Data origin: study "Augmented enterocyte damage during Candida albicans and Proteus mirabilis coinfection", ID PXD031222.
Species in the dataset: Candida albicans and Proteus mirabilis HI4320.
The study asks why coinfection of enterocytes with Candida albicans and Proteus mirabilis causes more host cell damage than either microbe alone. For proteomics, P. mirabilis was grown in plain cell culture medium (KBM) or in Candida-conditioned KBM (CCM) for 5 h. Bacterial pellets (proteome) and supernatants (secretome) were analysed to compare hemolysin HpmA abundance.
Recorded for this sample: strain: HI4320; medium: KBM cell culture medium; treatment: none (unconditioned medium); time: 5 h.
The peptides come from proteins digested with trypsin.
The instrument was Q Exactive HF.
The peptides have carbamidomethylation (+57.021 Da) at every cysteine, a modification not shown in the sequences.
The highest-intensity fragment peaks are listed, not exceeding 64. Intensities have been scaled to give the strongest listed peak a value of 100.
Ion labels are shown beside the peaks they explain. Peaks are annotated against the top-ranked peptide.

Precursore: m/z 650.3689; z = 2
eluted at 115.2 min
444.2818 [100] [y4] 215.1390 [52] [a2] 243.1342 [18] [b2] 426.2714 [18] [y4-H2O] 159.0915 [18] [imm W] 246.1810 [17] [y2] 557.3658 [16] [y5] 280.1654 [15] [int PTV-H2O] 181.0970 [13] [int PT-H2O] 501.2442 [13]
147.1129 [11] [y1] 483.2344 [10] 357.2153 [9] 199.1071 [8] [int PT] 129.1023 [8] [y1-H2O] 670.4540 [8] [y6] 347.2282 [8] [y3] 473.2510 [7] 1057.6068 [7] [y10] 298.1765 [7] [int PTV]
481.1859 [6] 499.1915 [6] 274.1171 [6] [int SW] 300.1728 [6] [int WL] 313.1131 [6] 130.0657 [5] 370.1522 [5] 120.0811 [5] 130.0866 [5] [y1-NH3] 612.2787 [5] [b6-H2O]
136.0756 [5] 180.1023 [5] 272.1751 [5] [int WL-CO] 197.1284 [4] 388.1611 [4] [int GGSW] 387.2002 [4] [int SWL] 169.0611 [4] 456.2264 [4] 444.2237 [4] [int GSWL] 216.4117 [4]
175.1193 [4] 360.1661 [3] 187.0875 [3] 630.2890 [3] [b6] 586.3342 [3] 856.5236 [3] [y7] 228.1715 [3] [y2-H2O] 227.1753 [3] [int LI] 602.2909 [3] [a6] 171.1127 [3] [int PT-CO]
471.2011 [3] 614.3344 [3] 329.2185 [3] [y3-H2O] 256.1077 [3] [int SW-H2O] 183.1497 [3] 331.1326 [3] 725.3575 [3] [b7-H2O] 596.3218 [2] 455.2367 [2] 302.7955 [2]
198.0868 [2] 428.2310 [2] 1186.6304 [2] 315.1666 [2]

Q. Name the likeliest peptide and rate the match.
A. IEGGSWLIPTVK
Assignment confidence: 0.99
Not ruled out: -

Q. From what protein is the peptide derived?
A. 3-methyl-2-oxobutanoate hydroxymethyltransferase (panB, B4EUD3, Proteus mirabilis), residues 113 to 124.

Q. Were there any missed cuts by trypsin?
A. Zero missed sites.

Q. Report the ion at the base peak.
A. m/z 444.2818: y4, the last 4 residues (PTVK), charge 1+.